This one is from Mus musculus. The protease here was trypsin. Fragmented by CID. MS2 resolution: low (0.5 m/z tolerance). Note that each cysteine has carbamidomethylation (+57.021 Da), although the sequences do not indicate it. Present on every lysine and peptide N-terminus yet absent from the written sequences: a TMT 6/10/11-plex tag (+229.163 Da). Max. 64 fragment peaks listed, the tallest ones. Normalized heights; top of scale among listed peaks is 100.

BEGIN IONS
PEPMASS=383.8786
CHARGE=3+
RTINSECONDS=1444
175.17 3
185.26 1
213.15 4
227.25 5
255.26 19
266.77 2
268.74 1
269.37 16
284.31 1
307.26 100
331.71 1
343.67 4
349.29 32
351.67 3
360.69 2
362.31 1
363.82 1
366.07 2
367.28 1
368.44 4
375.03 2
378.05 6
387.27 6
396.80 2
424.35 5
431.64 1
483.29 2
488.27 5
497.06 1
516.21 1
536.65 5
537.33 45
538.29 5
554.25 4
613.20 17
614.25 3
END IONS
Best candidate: HGLPEPDR (0.99)
Elemental formula: C47[13C]4H81N14[15N]O15; Calculated mass: 1148.6141 Da; Error: -0.1 ppm; Backbone bonds with an ion: 4 of 7; Protein: Brefeldin A-inhibited guanine nucleotide-exchange protein 2 (Arfgef2, A2A5R2); Position in protein: 315-322; Protein's organism: Mus musculus; Stretches of unproven order: H1-G2, P4-E5, P6-D7
Interpreted peaks:
175.17 y1
269.37 b3++
307.26 y5++
387.27 y3
424.35 b2
488.27 b7++
537.33 b3
538.29 b3 M+1
613.20 y5
614.25 y5 M+1